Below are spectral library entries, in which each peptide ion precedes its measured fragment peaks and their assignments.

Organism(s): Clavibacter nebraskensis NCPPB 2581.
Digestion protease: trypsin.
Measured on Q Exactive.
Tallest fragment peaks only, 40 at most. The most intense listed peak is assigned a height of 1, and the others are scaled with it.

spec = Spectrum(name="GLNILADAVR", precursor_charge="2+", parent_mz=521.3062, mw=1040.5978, mz_array=[86.097, 87.056, 143.117, 171.112, 175.119, 200.139, 210.025, 228.134, 255.119, 285.155, 289.058, 289.105, 289.143, 299.060, 307.069, 345.223, 353.216, 370.244, 398.238, 460.247, 466.300, 504.254, 513.303, 531.287, 569.793, 644.370, 757.454, 871.497], intensity_array=[0.02, 0.02, 0.05, 0.04, 0.02, 0.05, 0.01, 0.02, 0.14, 0.13, 0.02, 0.02, 0.04, 0.01, 0.02, 0.13, 0.02, 0.03, 0.03, 0.09, 0.04, 0.01, 0.01, 0.40, 0.02, 1.00, 0.22, 0.26], label=["L/I immonium", "N immonium", "a2", "b2", "y1", "internal LN-28", "", "internal LN", "", "b3", "", "", "", "", "", "y3", "", "a4", "b4", "y4", "", "", "", "y5", "", "y6", "y7", "y8"])
Reliability: near certain